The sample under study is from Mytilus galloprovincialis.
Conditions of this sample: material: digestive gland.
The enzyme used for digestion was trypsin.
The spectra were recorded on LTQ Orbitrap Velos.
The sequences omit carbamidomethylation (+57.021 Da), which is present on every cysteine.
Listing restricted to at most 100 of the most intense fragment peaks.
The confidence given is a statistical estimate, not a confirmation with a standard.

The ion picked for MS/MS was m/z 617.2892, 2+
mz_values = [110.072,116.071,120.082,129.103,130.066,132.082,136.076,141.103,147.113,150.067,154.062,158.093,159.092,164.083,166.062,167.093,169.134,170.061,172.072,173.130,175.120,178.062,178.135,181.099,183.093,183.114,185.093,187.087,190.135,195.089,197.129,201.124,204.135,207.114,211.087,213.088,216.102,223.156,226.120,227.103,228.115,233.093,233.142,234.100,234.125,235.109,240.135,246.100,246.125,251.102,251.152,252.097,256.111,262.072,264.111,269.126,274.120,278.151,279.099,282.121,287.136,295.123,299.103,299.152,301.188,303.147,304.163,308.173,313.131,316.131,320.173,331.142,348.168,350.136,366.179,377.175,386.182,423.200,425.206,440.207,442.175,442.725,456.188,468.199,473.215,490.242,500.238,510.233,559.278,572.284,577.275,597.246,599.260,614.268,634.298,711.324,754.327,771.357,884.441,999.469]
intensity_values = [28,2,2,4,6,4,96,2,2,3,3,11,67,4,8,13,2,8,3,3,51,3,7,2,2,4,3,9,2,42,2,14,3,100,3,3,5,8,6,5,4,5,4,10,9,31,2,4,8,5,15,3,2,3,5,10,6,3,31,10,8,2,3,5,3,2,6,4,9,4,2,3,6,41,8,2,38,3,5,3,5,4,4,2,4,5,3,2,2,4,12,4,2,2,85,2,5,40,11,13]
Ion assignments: [(175.120, "y1 +R"), (304.163, "y2 +E"), (490.242, "y3 +W"), (577.275, "y4 +S"), (634.298, "y5 +G"), (771.357, "y6 +H"), (386.182, "y6^2+"), (884.441, "y7 +L"), (442.725, "y7^2+"), (999.469, "y8 +D"), (500.238, "y8^2+"), (235.109, "b2 +AY"), (350.136, "b3 +D"), (158.093, "y1-17"), (287.136, "y2-17"), (473.215, "y3-17"), (754.327, "y6-17"), (377.175, "y6-18^2+"), (207.114, "a2"), (167.093, "internal HG-28"), (195.089, "internal HG"), (223.156, "internal LH-28"), (246.125, "internal SW-28"), (251.102, "internal YD-28"), (251.152, "internal LH"), (256.111, "internal SW-18"), (264.111, "internal HGS-18"), (274.120, "internal SW"), (279.099, "internal YD"), (282.121, "internal HGS"), (308.173, "internal LHG"), (313.131, "internal GSW-18"), (316.131, "internal WE"), (331.142, "internal GSW"), (366.179, "internal DLH"), (423.200, "internal DLHG"), (468.199, "internal HGSW"), (110.072, "H immonium"), (136.076, "Y immonium"), (159.092, "W immonium")]
Proposed peptides: {"AYDLHGSWER": "99%"}
Chemical formula: C55H76N16O17
Theoretical neutral mass: 1232.5574 Da
Precursor mass error: +5.2 ppm
Explained intensity: 78%
Bonds covered: 8 of 9
Residues whose order the peaks leave open: A1-Y2